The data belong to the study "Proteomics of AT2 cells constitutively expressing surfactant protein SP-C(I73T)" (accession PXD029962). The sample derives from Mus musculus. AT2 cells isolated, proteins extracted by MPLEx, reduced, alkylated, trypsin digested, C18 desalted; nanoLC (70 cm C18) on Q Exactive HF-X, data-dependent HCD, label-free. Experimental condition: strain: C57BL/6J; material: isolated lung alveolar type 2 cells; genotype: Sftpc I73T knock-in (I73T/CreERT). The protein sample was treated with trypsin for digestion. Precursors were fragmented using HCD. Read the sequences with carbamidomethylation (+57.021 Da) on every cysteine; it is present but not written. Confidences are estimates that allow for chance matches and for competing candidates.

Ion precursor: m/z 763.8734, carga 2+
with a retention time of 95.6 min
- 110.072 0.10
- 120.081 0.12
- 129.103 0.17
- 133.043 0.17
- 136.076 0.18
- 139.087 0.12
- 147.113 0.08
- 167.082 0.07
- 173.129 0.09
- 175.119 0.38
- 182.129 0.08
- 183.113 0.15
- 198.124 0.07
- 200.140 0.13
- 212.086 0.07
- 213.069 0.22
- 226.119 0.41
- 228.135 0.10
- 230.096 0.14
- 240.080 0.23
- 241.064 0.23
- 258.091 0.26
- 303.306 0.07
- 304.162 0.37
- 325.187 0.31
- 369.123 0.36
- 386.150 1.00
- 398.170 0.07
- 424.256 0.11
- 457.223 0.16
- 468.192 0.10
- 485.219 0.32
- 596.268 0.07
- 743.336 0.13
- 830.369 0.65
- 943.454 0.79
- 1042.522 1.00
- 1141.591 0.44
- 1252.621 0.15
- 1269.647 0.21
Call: CPQVVISFYEER
Conf.: almost certain
Could also be: none close
Explained intensity: 85%; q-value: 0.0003; From protein: Chromobox protein homolog 1 (Cbx1, P83917); Protein positions: 156-167; Protein's organism: Mus musculus; Neutral mass: 1525.732 Da
Interpreted peaks: 175.119 [y1], 304.162 [y2], 596.268 [y4], 743.336 [y5], 830.369 [y6], 943.454 [y7], 1042.522 [y8], 1141.591 [y9], 1269.647 [y10], 258.091 [b2], 386.150 [b3], 485.219 [b4], 1252.621 [y10-NH3], 240.080 [b2-H2O], 369.123 [b3-NH3], 468.192 [b4-NH3], 133.043 [a1], 230.096 [a2], 457.223 [a4], 198.124 [internal PQ-CO], 200.140 [internal QV-CO], 226.119 [internal PQ], 228.135 [internal QV], 325.187 [internal PQV], 398.170 [internal SFY], 424.256 [internal PQVV], 120.081 [imm. F], 136.076 [imm. Y]